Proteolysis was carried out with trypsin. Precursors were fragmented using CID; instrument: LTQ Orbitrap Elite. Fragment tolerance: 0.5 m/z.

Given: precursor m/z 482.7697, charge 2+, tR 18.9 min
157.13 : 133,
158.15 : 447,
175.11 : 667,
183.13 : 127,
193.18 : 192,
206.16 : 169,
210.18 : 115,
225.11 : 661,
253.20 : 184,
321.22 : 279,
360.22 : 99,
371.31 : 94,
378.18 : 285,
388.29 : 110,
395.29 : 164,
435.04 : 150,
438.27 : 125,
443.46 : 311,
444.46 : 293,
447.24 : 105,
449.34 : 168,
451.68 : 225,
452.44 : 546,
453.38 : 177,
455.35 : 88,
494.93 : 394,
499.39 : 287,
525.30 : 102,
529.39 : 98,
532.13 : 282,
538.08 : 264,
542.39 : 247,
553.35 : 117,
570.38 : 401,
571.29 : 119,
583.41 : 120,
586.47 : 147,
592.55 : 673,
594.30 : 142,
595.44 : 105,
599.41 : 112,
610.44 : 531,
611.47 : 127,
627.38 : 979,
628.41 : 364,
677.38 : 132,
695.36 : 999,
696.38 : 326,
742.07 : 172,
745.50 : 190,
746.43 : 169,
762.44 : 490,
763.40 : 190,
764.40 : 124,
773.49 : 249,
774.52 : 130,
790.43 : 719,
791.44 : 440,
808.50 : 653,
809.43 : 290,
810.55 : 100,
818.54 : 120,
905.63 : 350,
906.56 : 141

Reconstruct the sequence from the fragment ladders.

For the precursor at m/z 482.7697 in charge state 2+, the neutral mass is 963.525 Da.

We read the y series from the C-terminus, starting from water plus a proton (19.018):
y1 175.11: +156.09 = R
y3 395.29: +220.18 = a gap, perhaps G + Y
y5 594.30: +199.01 = a gap, perhaps A + K/Q
y6 695.36: +101.06 = T
y7 808.50: +113.14 = L/I
Interval from the last y ion to the full peptide (MH+): 156.03 = R

The b ladder begins at 1.007 (a proton) and is read from the N-terminus:
b 371.31: +370.30 = a gap that this step does not resolve
b 499.39: +128.08 = K/Q
b 570.38: +70.99 = A
b 627.38: +57.00 = G
b 790.43: +163.05 = Y
Interval from the last b ion to the full peptide (MH+ less H2O): 156.09 = R

So the match is RLTQAGYR, and its mass works out to 963.525 Da. Note that the steps do not separate L from I or K from Q.

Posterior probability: 99%
Peak identities: 175.11 is y_1 +R; 395.29 is y_3 +GY; 594.30 is y_5 +QA; 695.36 is y_6 +T; 808.50 is y_7 +L; 371.31 is b_3 +RLT; 499.39 is b_4 +Q; 570.38 is b_5 +A; 627.38 is b_6 +G; 790.43 is b_7 +Y; 157.13 is y_1-H2O; 378.18 is y_3-NH3; 677.38 is y_6-H2O; 253.20 is b_2-NH3; 553.35 is b_5-NH3; 773.49 is b_7-NH3; 542.39 is a_5; 599.41 is a_6; 571.29 is b_5 isotope; 628.41 is b_6 isotope; 696.38 is y_6 isotope; 774.52 is b_7-NH3 isotope; 791.44 is b_7 isotope; 809.43 is y_7 isotope